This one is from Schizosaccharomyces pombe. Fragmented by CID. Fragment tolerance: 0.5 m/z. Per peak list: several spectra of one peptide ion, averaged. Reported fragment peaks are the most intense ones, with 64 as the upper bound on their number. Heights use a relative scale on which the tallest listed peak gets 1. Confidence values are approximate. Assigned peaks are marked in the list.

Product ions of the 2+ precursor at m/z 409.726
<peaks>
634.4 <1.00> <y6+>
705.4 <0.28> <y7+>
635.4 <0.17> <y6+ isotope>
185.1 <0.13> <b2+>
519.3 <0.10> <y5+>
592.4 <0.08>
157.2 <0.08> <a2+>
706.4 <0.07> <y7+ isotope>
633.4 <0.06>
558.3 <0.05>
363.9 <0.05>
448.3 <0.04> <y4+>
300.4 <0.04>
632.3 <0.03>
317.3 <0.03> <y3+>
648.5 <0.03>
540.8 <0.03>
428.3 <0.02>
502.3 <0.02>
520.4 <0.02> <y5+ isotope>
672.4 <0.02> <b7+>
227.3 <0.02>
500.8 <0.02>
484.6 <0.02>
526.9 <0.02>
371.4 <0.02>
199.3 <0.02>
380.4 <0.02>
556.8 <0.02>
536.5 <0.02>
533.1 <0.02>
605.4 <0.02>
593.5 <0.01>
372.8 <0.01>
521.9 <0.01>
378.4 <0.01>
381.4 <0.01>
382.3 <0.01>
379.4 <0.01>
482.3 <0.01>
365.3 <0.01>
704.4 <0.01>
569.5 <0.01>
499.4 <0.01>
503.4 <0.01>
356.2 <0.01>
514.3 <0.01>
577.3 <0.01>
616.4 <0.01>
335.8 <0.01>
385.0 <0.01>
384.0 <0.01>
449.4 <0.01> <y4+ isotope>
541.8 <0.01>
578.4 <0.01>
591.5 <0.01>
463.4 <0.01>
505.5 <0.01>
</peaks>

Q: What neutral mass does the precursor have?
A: From (m/z − 1.00728) × 2 we get 817.437 Da.

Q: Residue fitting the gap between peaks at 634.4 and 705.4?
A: Peak-to-peak difference 71.0; matches alanine (A), residue mass 71.0.

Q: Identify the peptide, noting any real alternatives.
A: LADAMGIK (0.99)

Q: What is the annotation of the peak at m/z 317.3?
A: m/z 317.3, ion y3+, the last 3 residues (GIK), charge 1+.